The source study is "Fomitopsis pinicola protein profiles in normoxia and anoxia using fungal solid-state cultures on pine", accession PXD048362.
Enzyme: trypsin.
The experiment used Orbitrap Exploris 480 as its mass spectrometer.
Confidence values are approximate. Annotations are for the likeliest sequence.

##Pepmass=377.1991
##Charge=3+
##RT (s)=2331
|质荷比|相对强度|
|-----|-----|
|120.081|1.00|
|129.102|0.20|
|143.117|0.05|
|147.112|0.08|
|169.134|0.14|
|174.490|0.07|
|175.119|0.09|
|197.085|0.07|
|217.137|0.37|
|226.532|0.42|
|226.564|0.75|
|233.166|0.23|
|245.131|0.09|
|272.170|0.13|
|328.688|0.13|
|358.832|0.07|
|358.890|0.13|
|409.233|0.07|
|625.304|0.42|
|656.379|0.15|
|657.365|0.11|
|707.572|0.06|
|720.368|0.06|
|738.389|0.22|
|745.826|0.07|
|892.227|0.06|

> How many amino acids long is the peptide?
Its length is 9 residues.

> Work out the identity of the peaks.
ion	m/z
y1 +R	175.119
y2 +P	272.170
y3 +H	409.233
y5 +SE	625.304
y6 +L	738.389
y6-H2O	720.368
a2	233.166
int LM-CO	217.137
int LM	245.131
immonium F	120.081

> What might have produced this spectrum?
FLMLSEHPR
Estimated confidence: 0.99

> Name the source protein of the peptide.
Importin N-terminal domain-containing protein (FOMPIDRAFT_1023791, S8E6X2, Fomitopsis schrenkii), residues 179 to 187.

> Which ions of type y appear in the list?
y1, y2, y3, y5 and y6.

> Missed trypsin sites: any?
It has none.

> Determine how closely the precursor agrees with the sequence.
Error +0.4 ppm vs. calculated m/z 377.1989.